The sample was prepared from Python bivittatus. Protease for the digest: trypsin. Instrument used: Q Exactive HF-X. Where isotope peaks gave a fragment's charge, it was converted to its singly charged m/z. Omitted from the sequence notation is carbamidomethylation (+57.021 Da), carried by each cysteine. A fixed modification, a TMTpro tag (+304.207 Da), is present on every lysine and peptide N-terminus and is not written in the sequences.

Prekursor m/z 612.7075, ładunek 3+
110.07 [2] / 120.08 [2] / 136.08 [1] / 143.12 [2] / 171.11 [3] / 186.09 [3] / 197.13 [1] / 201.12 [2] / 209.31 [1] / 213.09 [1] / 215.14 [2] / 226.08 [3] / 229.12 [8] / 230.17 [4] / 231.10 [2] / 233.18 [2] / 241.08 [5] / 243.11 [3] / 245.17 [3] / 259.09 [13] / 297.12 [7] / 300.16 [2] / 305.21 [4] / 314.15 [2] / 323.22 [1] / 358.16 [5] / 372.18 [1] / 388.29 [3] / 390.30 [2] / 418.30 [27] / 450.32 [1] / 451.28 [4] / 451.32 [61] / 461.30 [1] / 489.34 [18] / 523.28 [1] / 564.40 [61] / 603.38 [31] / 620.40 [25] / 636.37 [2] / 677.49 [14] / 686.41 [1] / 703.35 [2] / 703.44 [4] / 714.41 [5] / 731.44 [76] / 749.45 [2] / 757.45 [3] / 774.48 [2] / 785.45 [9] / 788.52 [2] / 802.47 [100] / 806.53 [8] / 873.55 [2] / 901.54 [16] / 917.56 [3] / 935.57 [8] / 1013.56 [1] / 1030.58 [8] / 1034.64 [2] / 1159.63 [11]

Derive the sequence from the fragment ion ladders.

With a charge of 3+, the precursor at m/z 612.7075 amounts to 1835.101 Da as a neutral molecule.

From a start of water plus a proton (19.018), the y ions read from the C-terminal end:
y1 451.32: +432.30 = K(+304.21)
y2 564.40: +113.08 = L/I
y3 677.49: +113.09 = L/I
y4 806.53: +129.04 = E
y5 935.57: +129.04 = E
y6 1034.64: +99.07 = V
End of the y ladder to MH+: 801.47 = residues not identified by this step

Beginning at a proton (1.007), read the b ions from the N-terminus:
b1 418.30: +417.29 = L/I with the terminal +304.21
b2 489.34: +71.04 = A
b3 603.38: +114.04 = N
b4 731.44: +128.06 = Q
b5 802.47: +71.03 = A
b6 901.54: +99.07 = V
b7 1030.58: +129.04 = E
b8 1159.63: +129.05 = E
From the end of the b ladder to the whole peptide (MH+, less water): 658.47 = residues not identified by this step

The spectrum is assigned to IANQAVEEILK, calculated mass 1835.101 Da. These steps cannot tell L from I.

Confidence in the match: firm, 99%
Assignments: 451.32 [y1], 564.40 [y2], 677.49 [y3], 806.53 [y4], 935.57 [y5], 1034.64 [y6], 418.30 [b1], 489.34 [b2], 603.38 [b3], 731.44 [b4], 802.47 [b5], 901.54 [b6], 1030.58 [b7], 1159.63 [b8], 788.52 [y4-H2O], 917.56 [y5-H2O], 714.41 [b4-NH3], 785.45 [b5-NH3], 1013.56 [b7-NH3], 390.30 [a1], 703.44 [a4], 774.48 [a5], 873.55 [a6], 143.12 [int. AV-CO], 171.11 [int. AV], 186.09 [int. AN], 201.12 [int. VE-CO], 229.12 [int. VE], 231.10 [int. EE-CO], 241.08 [int. EE-H2O], 243.11 [int. NQ], 259.09 [int. EE], 300.16 [int. AVE], 314.15 [int. ANQ], 358.16 [int. VEE], 372.18 [int. EEI], 305.21 [tag ion]